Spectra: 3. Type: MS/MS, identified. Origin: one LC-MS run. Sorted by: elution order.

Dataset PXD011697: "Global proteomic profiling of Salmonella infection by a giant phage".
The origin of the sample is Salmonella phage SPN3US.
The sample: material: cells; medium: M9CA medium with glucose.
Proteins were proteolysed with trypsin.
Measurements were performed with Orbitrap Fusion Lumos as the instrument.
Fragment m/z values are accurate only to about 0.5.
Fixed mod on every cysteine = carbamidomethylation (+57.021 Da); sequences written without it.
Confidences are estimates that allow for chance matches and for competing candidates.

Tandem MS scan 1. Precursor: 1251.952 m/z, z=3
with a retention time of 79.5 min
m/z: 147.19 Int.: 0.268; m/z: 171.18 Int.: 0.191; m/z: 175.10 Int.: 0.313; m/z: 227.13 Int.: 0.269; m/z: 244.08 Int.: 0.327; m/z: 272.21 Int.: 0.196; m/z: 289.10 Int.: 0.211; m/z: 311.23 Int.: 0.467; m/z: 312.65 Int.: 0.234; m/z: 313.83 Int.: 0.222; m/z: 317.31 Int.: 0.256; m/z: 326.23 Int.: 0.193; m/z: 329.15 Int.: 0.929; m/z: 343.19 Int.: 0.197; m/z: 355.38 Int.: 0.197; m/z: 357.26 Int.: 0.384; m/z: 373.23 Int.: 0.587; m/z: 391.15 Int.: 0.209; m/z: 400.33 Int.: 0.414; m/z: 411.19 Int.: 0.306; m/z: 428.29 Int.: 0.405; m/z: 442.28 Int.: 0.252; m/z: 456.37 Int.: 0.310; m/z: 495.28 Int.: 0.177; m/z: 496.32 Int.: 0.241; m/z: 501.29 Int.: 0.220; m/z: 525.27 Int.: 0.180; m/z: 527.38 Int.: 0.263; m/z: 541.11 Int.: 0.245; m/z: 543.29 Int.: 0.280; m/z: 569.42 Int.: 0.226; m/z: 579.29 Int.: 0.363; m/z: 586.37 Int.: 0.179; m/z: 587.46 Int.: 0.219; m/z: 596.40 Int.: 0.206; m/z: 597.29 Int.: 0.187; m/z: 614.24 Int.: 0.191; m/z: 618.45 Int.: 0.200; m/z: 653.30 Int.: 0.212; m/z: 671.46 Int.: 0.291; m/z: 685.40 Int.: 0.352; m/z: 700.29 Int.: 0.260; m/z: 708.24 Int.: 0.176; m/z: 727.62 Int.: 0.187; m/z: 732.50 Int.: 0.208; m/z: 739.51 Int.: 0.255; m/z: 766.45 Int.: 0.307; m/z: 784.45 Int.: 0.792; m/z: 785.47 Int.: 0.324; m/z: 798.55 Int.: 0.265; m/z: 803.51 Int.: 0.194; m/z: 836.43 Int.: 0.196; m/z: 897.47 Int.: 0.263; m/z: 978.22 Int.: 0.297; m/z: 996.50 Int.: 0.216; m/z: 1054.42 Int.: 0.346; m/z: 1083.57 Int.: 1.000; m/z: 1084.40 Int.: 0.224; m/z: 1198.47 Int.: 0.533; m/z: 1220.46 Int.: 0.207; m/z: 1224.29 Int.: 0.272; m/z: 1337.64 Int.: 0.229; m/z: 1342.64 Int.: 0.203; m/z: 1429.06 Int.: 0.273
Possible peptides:
1. AVTGVDQLIPSPEPGATEPTEFHCHPANTINALNR, probability 90%
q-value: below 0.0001
Fragment annotation:
m/z: 147.19 Int.: 0.268 n/a; m/z: 171.18 Int.: 0.191 b2; m/z: 175.10 Int.: 0.313 y1; m/z: 227.13 Int.: 0.269 n/a; m/z: 244.08 Int.: 0.327 a3; m/z: 272.21 Int.: 0.196 b3; m/z: 289.10 Int.: 0.211 y2; m/z: 311.23 Int.: 0.467 b4-H2O; m/z: 312.65 Int.: 0.234 n/a; m/z: 313.83 Int.: 0.222 n/a; m/z: 317.31 Int.: 0.256 n/a; m/z: 326.23 Int.: 0.193 n/a; m/z: 329.15 Int.: 0.929 b4; m/z: 343.19 Int.: 0.197 n/a; m/z: 355.38 Int.: 0.197 n/a; m/z: 357.26 Int.: 0.384 n/a; m/z: 373.23 Int.: 0.587 n/a; m/z: 391.15 Int.: 0.209 n/a; m/z: 400.33 Int.: 0.414 n/a; m/z: 411.19 Int.: 0.306 n/a; m/z: 428.29 Int.: 0.405 b5; m/z: 442.28 Int.: 0.252 n/a; m/z: 456.37 Int.: 0.310 n/a; m/z: 495.28 Int.: 0.177 n/a; m/z: 496.32 Int.: 0.241 n/a; m/z: 501.29 Int.: 0.220 n/a; m/z: 525.27 Int.: 0.180 b6-H2O; m/z: 527.38 Int.: 0.263 n/a; m/z: 541.11 Int.: 0.245 n/a; m/z: 543.29 Int.: 0.280 b6; m/z: 569.42 Int.: 0.226 y5-H2O; m/z: 579.29 Int.: 0.363 n/a; m/z: 586.37 Int.: 0.179 n/a; m/z: 587.46 Int.: 0.219 y5; m/z: 596.40 Int.: 0.206 n/a; m/z: 597.29 Int.: 0.187 n/a; m/z: 614.24 Int.: 0.191 n/a; m/z: 618.45 Int.: 0.200 n/a; m/z: 653.30 Int.: 0.212 b7-H2O; m/z: 671.46 Int.: 0.291 b7; m/z: 685.40 Int.: 0.352 n/a; m/z: 700.29 Int.: 0.260 y6; m/z: 708.24 Int.: 0.176 n/a; m/z: 727.62 Int.: 0.187 n/a; m/z: 732.50 Int.: 0.208 n/a; m/z: 739.51 Int.: 0.255 n/a; m/z: 766.45 Int.: 0.307 b8-H2O; m/z: 784.45 Int.: 0.792 b8; m/z: 785.47 Int.: 0.324 b8 13C; m/z: 798.55 Int.: 0.265 n/a; m/z: 803.51 Int.: 0.194 n/a; m/z: 836.43 Int.: 0.196 n/a; m/z: 897.47 Int.: 0.263 n/a; m/z: 978.22 Int.: 0.297 n/a; m/z: 996.50 Int.: 0.216 y17++; m/z: 1054.42 Int.: 0.346 n/a; m/z: 1083.57 Int.: 1.000 y10; m/z: 1084.40 Int.: 0.224 y10 13C; m/z: 1198.47 Int.: 0.533 n/a; m/z: 1220.46 Int.: 0.207 n/a; m/z: 1224.29 Int.: 0.272 y22++; m/z: 1337.64 Int.: 0.229 n/a; m/z: 1342.64 Int.: 0.203 n/a; m/z: 1429.06 Int.: 0.273 y26++

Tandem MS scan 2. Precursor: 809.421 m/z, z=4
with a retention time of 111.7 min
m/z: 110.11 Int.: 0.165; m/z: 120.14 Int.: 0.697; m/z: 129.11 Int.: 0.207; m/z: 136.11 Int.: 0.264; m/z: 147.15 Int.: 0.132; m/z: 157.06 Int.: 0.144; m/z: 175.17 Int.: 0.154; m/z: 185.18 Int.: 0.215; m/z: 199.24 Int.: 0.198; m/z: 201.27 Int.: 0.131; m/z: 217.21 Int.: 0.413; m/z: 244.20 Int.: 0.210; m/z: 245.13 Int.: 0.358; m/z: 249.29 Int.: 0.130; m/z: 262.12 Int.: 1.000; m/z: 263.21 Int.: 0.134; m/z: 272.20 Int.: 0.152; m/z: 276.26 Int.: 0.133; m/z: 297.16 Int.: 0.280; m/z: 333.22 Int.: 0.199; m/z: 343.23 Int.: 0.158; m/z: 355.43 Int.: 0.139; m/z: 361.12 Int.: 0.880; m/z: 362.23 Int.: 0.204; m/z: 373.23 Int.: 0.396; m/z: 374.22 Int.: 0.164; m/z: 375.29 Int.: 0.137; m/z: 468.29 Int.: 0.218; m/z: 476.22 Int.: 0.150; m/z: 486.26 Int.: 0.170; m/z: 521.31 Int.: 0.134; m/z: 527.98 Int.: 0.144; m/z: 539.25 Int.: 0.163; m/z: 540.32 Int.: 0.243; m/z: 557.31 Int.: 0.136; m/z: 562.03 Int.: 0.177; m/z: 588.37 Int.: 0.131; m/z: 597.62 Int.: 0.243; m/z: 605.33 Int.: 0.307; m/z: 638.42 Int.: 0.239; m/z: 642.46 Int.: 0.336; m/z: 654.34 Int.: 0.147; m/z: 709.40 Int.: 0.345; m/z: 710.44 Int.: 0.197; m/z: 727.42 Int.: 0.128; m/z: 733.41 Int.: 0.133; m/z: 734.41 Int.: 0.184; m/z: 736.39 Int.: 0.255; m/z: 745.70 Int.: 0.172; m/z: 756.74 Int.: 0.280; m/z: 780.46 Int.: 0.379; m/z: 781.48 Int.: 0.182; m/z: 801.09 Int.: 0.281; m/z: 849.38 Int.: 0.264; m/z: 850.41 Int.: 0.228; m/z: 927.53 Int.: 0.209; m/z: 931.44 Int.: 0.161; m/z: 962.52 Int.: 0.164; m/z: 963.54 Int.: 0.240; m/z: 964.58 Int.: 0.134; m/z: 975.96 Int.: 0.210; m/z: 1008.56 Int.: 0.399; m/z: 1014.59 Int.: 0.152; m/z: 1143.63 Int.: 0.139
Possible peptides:
1. M[Oxidation]NVPFQLADNTLDKVFLEESFAAGLHALK, probability 90%
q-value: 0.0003
Fragment annotation:
m/z: 110.11 Int.: 0.165 imm H; m/z: 120.14 Int.: 0.697 imm F; m/z: 129.11 Int.: 0.207 y1-H2O; m/z: 136.11 Int.: 0.264 n/a; m/z: 147.15 Int.: 0.132 y1; m/z: 157.06 Int.: 0.144 n/a; m/z: 175.17 Int.: 0.154 n/a; m/z: 185.18 Int.: 0.215 n/a; m/z: 199.24 Int.: 0.198 n/a; m/z: 201.27 Int.: 0.131 n/a; m/z: 217.21 Int.: 0.413 n/a; m/z: 244.20 Int.: 0.210 n/a; m/z: 245.13 Int.: 0.358 n/a; m/z: 249.29 Int.: 0.130 n/a; m/z: 262.12 Int.: 1.000 b2; m/z: 263.21 Int.: 0.134 n/a; m/z: 272.20 Int.: 0.152 n/a; m/z: 276.26 Int.: 0.133 n/a; m/z: 297.16 Int.: 0.280 n/a; m/z: 333.22 Int.: 0.199 a3; m/z: 343.23 Int.: 0.158 b3-H2O; m/z: 355.43 Int.: 0.139 y7++; m/z: 361.12 Int.: 0.880 b3; m/z: 362.23 Int.: 0.204 b3 13C; m/z: 373.23 Int.: 0.396 n/a; m/z: 374.22 Int.: 0.164 n/a; m/z: 375.29 Int.: 0.137 n/a; m/z: 468.29 Int.: 0.218 y4; m/z: 476.22 Int.: 0.150 n/a; m/z: 486.26 Int.: 0.170 n/a; m/z: 521.31 Int.: 0.134 n/a; m/z: 527.98 Int.: 0.144 n/a; m/z: 539.25 Int.: 0.163 n/a; m/z: 540.32 Int.: 0.243 n/a; m/z: 557.31 Int.: 0.136 n/a; m/z: 562.03 Int.: 0.177 n/a; m/z: 588.37 Int.: 0.131 n/a; m/z: 597.62 Int.: 0.243 n/a; m/z: 605.33 Int.: 0.307 b5; m/z: 638.42 Int.: 0.239 y6; m/z: 642.46 Int.: 0.336 n/a; m/z: 654.34 Int.: 0.147 n/a; m/z: 709.40 Int.: 0.345 y7; m/z: 710.44 Int.: 0.197 y7 13C; m/z: 727.42 Int.: 0.128 n/a; m/z: 733.41 Int.: 0.133 b6; m/z: 734.41 Int.: 0.184 n/a; m/z: 736.39 Int.: 0.255 n/a; m/z: 745.70 Int.: 0.172 n/a; m/z: 756.74 Int.: 0.280 n/a; m/z: 780.46 Int.: 0.379 y8; m/z: 781.48 Int.: 0.182 y8 13C; m/z: 801.09 Int.: 0.281 n/a; m/z: 849.38 Int.: 0.264 n/a; m/z: 850.41 Int.: 0.228 n/a; m/z: 927.53 Int.: 0.209 y9; m/z: 931.44 Int.: 0.161 n/a; m/z: 962.52 Int.: 0.164 n/a; m/z: 963.54 Int.: 0.240 n/a; m/z: 964.58 Int.: 0.134 n/a; m/z: 975.96 Int.: 0.210 n/a; m/z: 1008.56 Int.: 0.399 n/a; m/z: 1014.59 Int.: 0.152 y10; m/z: 1143.63 Int.: 0.139 y11

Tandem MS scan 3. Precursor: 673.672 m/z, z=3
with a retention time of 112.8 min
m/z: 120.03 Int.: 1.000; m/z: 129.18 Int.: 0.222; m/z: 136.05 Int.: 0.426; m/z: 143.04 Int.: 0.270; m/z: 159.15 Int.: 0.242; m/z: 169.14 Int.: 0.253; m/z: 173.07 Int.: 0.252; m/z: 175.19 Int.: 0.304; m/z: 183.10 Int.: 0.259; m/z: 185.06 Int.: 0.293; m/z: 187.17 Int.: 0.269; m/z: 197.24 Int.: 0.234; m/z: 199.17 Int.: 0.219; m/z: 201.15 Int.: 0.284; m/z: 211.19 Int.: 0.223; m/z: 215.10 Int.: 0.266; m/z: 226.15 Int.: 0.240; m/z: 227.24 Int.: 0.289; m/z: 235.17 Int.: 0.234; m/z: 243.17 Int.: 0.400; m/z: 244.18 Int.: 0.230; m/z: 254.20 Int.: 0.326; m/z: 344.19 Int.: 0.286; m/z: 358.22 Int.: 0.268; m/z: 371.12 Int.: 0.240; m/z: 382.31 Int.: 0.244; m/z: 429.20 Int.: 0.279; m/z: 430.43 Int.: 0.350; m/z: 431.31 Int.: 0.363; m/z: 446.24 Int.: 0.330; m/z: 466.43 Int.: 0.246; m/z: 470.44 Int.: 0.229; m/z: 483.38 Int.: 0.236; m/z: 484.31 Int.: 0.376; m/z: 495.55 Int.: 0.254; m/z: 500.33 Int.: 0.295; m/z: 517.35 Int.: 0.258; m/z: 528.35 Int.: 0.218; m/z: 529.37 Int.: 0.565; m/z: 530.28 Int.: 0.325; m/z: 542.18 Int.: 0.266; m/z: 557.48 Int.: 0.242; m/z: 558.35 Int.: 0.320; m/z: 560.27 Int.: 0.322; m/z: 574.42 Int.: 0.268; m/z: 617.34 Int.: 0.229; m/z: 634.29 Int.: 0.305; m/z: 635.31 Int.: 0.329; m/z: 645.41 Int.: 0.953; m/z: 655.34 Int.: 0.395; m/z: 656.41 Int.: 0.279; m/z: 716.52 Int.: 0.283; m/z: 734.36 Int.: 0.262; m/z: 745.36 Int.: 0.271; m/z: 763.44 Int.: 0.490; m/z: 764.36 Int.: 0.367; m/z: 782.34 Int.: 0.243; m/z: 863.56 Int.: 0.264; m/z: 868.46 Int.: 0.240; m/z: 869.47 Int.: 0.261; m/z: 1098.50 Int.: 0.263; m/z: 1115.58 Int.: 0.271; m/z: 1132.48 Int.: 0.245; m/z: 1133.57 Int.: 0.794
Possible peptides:
1. [Gln->pyro-Glu]-QNFLNSLTVDM[Oxidation]LNQNLR, probability 90%
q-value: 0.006
Fragment annotation:
m/z: 120.03 Int.: 1.000 imm F; m/z: 129.18 Int.: 0.222 n/a; m/z: 136.05 Int.: 0.426 n/a; m/z: 143.04 Int.: 0.270 n/a; m/z: 159.15 Int.: 0.242 n/a; m/z: 169.14 Int.: 0.253 n/a; m/z: 173.07 Int.: 0.252 n/a; m/z: 175.19 Int.: 0.304 y1; m/z: 183.10 Int.: 0.259 n/a; m/z: 185.06 Int.: 0.293 n/a; m/z: 187.17 Int.: 0.269 n/a; m/z: 197.24 Int.: 0.234 n/a; m/z: 199.17 Int.: 0.219 n/a; m/z: 201.15 Int.: 0.284 n/a; m/z: 211.19 Int.: 0.223 n/a; m/z: 215.10 Int.: 0.266 n/a; m/z: 226.15 Int.: 0.240 b2; m/z: 227.24 Int.: 0.289 n/a; m/z: 235.17 Int.: 0.234 n/a; m/z: 243.17 Int.: 0.400 n/a; m/z: 244.18 Int.: 0.230 n/a; m/z: 254.20 Int.: 0.326 n/a; m/z: 344.19 Int.: 0.286 n/a; m/z: 358.22 Int.: 0.268 n/a; m/z: 371.12 Int.: 0.240 n/a; m/z: 382.31 Int.: 0.244 n/a; m/z: 429.20 Int.: 0.279 n/a; m/z: 430.43 Int.: 0.350 n/a; m/z: 431.31 Int.: 0.363 n/a; m/z: 446.24 Int.: 0.330 n/a; m/z: 466.43 Int.: 0.246 n/a; m/z: 470.44 Int.: 0.229 n/a; m/z: 483.38 Int.: 0.236 n/a; m/z: 484.31 Int.: 0.376 n/a; m/z: 495.55 Int.: 0.254 n/a; m/z: 500.33 Int.: 0.295 n/a; m/z: 517.35 Int.: 0.258 n/a; m/z: 528.35 Int.: 0.218 n/a; m/z: 529.37 Int.: 0.565 n/a; m/z: 530.28 Int.: 0.325 n/a; m/z: 542.18 Int.: 0.266 n/a; m/z: 557.48 Int.: 0.242 n/a; m/z: 558.35 Int.: 0.320 b10++; m/z: 560.27 Int.: 0.322 y9++; m/z: 574.42 Int.: 0.268 n/a; m/z: 617.34 Int.: 0.229 n/a; m/z: 634.29 Int.: 0.305 n/a; m/z: 635.31 Int.: 0.329 n/a; m/z: 645.41 Int.: 0.953 n/a; m/z: 655.34 Int.: 0.395 n/a; m/z: 656.41 Int.: 0.279 n/a; m/z: 716.52 Int.: 0.283 n/a; m/z: 734.36 Int.: 0.262 n/a; m/z: 745.36 Int.: 0.271 b13++; m/z: 763.44 Int.: 0.490 n/a; m/z: 764.36 Int.: 0.367 n/a; m/z: 782.34 Int.: 0.243 b7-H2O; m/z: 863.56 Int.: 0.264 n/a; m/z: 868.46 Int.: 0.240 n/a; m/z: 869.47 Int.: 0.261 n/a; m/z: 1098.50 Int.: 0.263 n/a; m/z: 1115.58 Int.: 0.271 b10; m/z: 1132.48 Int.: 0.245 n/a; m/z: 1133.57 Int.: 0.794 n/a